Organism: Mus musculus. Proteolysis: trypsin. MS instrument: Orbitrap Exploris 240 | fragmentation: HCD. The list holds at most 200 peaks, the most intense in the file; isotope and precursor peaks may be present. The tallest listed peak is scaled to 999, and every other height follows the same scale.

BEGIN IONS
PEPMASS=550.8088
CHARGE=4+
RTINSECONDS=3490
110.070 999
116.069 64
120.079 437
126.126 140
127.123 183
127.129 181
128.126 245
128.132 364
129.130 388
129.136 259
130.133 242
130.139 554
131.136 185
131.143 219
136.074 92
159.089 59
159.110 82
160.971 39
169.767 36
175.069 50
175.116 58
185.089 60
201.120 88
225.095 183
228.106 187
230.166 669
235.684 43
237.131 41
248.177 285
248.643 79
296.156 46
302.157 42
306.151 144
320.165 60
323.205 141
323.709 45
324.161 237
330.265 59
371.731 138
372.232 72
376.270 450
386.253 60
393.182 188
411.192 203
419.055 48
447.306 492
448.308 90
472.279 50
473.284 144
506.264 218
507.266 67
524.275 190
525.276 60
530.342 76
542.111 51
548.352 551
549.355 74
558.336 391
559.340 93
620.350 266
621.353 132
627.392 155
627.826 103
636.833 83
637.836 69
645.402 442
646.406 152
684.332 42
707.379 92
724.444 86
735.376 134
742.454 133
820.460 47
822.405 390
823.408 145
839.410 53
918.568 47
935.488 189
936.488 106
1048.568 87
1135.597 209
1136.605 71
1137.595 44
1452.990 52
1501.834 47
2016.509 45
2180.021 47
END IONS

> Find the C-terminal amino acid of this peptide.
That is lysine (K).

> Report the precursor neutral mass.
2199.206 Da, from (m/z − 1.00728) × 4.

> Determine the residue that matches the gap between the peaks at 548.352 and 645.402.
The gap equals 97.050 and corresponds to proline (P), which has a residue mass of 97.053.

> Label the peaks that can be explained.
110.070 → H immonium
120.079 → F immonium
126.126 → tag reporter
127.123 → tag reporter
127.129 → tag reporter
128.126 → tag reporter
128.132 → tag reporter
129.130 → tag reporter
129.136 → tag reporter
130.133 → tag reporter
130.139 → tag reporter
131.136 → tag reporter
131.143 → tag reporter
159.110 → a2
201.120 → internal-SL
225.095 → internal-HS
230.166 → intact tag
237.131 → internal-VH
296.156 → internal-PPT
306.151 → b3-H2O
323.205 → y4^2
323.709 → y4^2 iso1
324.161 → b3
371.731 → y5^2
372.232 → y5^2 iso1
376.270 → y1
393.182 → b4-H2O
411.192 → b4
447.306 → y2
448.308 → y2 iso1
473.284 → internal-K[+229.1629]D
506.264 → b5-H2O
507.266 → b5-H2O iso1
524.275 → b5
525.276 → b5 iso1
530.342 → y3-H2O
548.352 → y3
549.355 → y3 iso1
620.350 → internal-DFK[+229.1629]
621.353 → internal-DFK[+229.1629] iso1
627.392 → y4-H2O
645.402 → y4
646.406 → y4 iso1
707.379 → internal-SDFK[+229.1629]
724.444 → y5-H2O
735.376 → internal-DFK[+229.1629]D
742.454 → y5
839.410 → b8
1048.568 → y15-NH3^2

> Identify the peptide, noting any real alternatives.
SVHSLISDFK[+229.1629]DPPTAK[+229.1629] (high, 99%)

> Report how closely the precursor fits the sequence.
We calculate m/z 550.8149, so the error is -11.1 ppm.

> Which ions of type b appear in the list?
b3, b4, b5 and b8.